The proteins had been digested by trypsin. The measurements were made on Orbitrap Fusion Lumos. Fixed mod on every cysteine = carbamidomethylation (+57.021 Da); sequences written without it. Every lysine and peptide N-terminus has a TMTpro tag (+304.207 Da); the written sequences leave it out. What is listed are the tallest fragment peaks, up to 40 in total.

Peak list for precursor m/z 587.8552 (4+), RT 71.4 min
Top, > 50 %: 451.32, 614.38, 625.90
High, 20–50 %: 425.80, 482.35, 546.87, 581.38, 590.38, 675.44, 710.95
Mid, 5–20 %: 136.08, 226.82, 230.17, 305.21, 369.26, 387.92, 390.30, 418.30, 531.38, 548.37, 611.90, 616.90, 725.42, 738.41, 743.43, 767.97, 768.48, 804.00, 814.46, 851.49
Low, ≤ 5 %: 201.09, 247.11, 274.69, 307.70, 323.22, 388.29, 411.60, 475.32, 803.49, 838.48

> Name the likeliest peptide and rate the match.
1. KLIESAVANAEYK	0.99

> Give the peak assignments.
* 451.32 = y1+
* 614.38 = y2+
* 307.70 = y2++
* 743.43 = y3+
* 814.46 = y4+
* 369.26 = b1++
* 425.80 = b2++
* 482.35 = b3++
* 546.87 = b4++
* 590.38 = b5++
* 625.90 = b6++
* 675.44 = b7++
* 710.95 = b8++
* 767.97 = b9++
* 803.49 = b10++
* 725.42 = y3-H2O+
* 581.38 = b5-H2O++
* 616.90 = b6-H2O++
* 201.09 = internal-AE
* 136.08 = Y immonium
* 305.21 = tag ion
* 768.48 = b9++ iso1
* 804.00 = b10++ iso1

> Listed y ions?
y1, y2, y3 and y4.